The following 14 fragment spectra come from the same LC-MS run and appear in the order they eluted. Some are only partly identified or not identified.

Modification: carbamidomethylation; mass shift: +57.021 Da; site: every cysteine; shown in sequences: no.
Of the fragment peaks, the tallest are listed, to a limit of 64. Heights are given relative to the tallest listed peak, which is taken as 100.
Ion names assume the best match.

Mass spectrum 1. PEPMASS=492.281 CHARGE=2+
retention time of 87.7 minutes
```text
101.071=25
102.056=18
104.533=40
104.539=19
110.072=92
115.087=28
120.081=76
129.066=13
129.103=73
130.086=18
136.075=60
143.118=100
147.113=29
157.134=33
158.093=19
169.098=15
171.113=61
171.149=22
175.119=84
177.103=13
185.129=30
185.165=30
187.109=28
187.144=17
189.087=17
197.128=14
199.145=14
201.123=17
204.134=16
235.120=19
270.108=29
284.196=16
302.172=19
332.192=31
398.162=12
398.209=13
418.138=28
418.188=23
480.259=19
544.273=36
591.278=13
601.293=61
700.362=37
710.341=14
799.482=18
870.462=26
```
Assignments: no assignments
Match: unidentified

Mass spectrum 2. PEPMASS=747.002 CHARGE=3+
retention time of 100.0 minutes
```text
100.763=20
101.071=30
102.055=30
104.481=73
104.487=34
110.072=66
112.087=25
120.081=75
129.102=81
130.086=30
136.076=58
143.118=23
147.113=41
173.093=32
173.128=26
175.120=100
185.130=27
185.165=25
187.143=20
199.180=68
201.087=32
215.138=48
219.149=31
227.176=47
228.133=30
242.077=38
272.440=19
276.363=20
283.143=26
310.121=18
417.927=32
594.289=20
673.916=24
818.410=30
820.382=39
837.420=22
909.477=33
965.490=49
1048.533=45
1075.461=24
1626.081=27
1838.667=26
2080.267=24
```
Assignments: no assignments
Match: no peptide assigned

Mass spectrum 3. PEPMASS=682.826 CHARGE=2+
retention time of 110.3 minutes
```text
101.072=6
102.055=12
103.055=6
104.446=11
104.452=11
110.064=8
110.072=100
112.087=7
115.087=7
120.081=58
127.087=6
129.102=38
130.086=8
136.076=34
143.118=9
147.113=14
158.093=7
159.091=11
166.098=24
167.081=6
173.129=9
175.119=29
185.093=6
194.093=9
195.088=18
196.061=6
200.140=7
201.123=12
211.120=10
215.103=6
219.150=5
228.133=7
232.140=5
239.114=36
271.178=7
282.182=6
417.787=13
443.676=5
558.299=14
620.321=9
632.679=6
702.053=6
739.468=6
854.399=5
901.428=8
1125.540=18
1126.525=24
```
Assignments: no assignments
Match: not identified

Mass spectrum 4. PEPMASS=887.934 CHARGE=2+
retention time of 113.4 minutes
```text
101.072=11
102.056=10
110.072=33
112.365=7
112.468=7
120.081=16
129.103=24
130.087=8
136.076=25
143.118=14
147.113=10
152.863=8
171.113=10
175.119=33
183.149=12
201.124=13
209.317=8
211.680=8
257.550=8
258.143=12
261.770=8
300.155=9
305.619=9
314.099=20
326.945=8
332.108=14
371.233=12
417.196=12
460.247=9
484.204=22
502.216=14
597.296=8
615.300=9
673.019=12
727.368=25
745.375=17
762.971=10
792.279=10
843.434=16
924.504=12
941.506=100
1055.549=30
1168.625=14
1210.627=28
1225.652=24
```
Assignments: no assignments
Match: no peptide assigned

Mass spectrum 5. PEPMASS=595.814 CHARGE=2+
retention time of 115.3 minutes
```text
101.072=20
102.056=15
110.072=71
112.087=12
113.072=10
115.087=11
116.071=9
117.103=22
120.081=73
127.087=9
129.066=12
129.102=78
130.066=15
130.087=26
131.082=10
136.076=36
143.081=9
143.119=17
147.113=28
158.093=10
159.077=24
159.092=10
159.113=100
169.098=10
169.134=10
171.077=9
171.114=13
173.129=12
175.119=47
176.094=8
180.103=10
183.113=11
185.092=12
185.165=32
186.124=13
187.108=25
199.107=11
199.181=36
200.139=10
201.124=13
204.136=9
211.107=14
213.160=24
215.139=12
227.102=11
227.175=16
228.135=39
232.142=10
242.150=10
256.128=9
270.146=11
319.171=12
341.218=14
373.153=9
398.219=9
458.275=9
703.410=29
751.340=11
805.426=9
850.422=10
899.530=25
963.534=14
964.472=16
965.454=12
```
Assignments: y(1) +R = 175.119; y(7) = 751.340; b(2) +LI = 227.175; b(3) +N = 341.218; y(1)-NH3 = 158.093; a(2) = 199.181; R-NH3 immonium = 112.087
Match: LINVDTGAMTR
Est. probability: 0.55
Alternatives: other - 0.45

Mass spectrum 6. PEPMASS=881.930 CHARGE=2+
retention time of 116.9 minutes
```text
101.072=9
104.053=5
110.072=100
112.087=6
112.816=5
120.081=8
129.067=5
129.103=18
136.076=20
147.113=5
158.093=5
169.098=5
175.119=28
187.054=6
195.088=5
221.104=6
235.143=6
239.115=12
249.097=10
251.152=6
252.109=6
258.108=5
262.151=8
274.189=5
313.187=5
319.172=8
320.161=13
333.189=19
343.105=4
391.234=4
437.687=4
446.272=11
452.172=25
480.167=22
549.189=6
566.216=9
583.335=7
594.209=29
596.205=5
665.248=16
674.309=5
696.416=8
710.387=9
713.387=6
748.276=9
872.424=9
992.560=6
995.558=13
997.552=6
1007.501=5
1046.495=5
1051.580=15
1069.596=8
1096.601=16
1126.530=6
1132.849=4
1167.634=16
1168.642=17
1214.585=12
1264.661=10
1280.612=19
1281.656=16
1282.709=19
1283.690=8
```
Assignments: no assignments
Match: unidentified

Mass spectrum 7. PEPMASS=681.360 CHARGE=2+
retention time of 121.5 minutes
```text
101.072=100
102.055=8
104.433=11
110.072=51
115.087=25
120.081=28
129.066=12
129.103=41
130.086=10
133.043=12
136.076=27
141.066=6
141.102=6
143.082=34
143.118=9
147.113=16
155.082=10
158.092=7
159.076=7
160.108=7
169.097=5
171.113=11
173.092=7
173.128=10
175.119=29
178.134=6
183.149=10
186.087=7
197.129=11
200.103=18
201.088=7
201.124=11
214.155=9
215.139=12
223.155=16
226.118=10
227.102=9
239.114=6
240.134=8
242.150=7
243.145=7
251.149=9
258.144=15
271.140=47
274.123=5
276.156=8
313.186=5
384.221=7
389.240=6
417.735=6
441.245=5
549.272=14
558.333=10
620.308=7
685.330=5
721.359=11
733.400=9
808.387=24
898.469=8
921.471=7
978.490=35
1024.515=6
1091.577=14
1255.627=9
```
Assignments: no assignments
Match: no confident match

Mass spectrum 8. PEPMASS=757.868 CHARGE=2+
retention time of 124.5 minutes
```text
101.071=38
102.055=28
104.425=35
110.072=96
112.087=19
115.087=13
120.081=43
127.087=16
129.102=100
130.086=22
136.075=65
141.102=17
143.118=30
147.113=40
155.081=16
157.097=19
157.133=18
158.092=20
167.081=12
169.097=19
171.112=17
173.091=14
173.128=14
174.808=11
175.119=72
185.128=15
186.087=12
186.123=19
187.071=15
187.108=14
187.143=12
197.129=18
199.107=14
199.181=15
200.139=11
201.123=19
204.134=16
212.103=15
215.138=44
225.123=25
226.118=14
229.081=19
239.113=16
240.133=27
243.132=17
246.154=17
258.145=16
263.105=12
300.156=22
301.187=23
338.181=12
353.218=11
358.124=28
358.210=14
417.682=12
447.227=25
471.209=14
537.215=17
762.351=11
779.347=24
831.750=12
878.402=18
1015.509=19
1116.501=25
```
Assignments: no assignments
Match: no peptide assigned

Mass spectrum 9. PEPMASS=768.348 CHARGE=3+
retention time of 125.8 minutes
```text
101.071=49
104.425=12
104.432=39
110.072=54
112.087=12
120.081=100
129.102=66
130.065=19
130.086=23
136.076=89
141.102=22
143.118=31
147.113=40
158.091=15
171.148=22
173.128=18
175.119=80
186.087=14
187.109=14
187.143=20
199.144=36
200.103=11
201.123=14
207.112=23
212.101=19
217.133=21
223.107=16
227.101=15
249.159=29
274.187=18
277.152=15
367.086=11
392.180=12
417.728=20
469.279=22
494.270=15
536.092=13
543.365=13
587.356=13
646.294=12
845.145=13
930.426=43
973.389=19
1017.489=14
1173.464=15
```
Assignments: no assignments
Match: unassigned

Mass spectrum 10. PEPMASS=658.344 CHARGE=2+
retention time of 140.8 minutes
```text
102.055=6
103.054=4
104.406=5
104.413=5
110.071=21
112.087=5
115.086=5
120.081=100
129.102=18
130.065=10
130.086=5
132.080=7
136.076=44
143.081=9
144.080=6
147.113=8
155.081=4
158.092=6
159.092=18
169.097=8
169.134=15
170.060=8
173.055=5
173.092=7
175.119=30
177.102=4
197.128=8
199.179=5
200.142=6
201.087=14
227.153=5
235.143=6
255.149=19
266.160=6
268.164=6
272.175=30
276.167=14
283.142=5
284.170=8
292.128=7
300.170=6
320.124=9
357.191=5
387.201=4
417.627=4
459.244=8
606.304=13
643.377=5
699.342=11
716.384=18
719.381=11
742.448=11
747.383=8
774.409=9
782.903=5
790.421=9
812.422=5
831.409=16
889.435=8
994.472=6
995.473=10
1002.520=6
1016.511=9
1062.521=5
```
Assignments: y(1) +K = 147.113; y(2) +H = 284.170; y(6) = 699.342; y(7) +I = 812.422; y(9) +GF = 1016.511; b(2) +WL = 300.170; b(3) +G = 357.191; y(1)-H2O = 129.102; y(1)-NH3 = 130.086; y(2)-H2O = 266.160; a(2) = 272.175; H immonium = 110.071; F immonium = 120.081; W immonium = 159.092
Match: WLGFINSDVHK
Est. probability: 0.85
Alternatives: other - 0.15
Formula: C62H90N16O16
Likely co-fragmented peptide: DGFYDGTVFHR [z=2] - b(2) = 173.055; y(1) = 175.119; b(3) = 320.124; y(3) = 459.244; y(6) = 716.384; y(7) = 831.409; y(8) = 994.472

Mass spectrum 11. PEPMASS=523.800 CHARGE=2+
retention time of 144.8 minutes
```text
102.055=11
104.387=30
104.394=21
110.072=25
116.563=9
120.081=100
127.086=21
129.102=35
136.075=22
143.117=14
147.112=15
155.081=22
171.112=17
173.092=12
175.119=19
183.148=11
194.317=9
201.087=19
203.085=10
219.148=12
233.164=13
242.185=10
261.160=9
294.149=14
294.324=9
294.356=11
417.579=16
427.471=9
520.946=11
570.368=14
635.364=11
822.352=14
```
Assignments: no assignments
Match: no reliable match

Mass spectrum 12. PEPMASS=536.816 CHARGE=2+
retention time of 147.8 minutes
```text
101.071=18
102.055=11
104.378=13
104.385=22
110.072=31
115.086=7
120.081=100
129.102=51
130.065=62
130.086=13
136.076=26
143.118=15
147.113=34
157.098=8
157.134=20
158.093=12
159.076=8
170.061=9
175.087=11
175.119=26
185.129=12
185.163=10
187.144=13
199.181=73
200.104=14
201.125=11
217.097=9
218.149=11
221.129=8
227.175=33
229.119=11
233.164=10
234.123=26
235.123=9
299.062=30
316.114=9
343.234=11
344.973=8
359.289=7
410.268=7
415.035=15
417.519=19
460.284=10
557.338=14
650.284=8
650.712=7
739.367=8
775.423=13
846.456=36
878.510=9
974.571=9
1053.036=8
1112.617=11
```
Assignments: y(1) +K = 147.113; y(4) +EAI = 460.284; y(7) +SLD = 775.423; y(8) +A = 846.456; b(2) +LL = 227.175; y(1)-H2O = 129.102; y(1)-NH3 = 130.086; a(2) = 199.181; internal DEA = 316.114; E immonium = 102.055
Match: LLASLDEAIK
Est. probability: 0.80
Alternatives: other - 0.20

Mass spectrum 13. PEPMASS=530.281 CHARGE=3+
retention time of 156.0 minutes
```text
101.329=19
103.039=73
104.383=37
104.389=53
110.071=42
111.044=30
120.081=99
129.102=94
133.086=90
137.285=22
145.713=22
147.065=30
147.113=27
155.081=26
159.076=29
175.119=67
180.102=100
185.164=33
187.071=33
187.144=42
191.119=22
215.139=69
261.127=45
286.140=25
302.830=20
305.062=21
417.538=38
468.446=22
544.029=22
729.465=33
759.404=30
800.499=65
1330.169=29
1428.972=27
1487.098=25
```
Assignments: no assignments
Match: unknown

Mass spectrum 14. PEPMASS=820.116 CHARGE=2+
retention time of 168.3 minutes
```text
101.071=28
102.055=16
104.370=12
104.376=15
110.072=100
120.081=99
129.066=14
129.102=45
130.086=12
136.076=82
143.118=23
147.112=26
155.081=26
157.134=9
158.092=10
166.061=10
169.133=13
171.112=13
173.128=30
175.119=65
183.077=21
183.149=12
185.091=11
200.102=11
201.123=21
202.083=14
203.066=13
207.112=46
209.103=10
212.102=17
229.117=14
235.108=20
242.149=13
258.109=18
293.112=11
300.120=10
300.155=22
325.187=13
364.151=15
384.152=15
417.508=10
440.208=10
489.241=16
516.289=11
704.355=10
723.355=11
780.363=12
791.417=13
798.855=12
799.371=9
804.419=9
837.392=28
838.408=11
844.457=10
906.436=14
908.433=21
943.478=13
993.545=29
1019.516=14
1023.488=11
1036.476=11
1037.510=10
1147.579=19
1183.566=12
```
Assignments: no assignments
Match: no peptide assigned

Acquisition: The sample is from Bordetella bronchiseptica. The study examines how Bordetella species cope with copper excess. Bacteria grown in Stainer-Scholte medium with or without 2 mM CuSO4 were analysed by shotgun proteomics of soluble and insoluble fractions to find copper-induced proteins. Sample details: material: cells; medium: Stainer-Scholte medium. Cleavage enzyme: trypsin. The data come from Q Exactive.